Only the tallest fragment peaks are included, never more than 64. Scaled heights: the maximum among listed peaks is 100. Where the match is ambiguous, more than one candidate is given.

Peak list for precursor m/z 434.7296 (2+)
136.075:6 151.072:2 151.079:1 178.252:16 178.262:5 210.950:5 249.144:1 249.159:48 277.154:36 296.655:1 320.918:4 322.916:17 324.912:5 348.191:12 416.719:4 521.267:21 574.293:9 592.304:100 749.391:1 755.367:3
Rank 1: LYASGRTT
Posterior probability: 98%
Mods: none
Formula: C37H61N11O13
Bonds covered: 4 of 7
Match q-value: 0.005
Measured neutral mass: 867.445 Da
Peak labels: {"imm(Y)": 136.075, "a2": 249.159, "b2": 277.154, "y6^2": 296.655, "b3": 348.191, "y5": 521.267, "y6-H2O": 574.293, "y6": 592.304, "b7": 749.391, "y7": 755.367}

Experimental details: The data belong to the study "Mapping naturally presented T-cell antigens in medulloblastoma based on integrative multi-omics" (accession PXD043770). The material is from Homo sapiens. Sample conditions: material: brain tumor tissue; clinical group: medulloblastoma; extract: HLA class I immunoprecipitation (W6/32). The analysis was done without digesting the sample with a protease. Measured on Orbitrap Fusion Lumos (CID).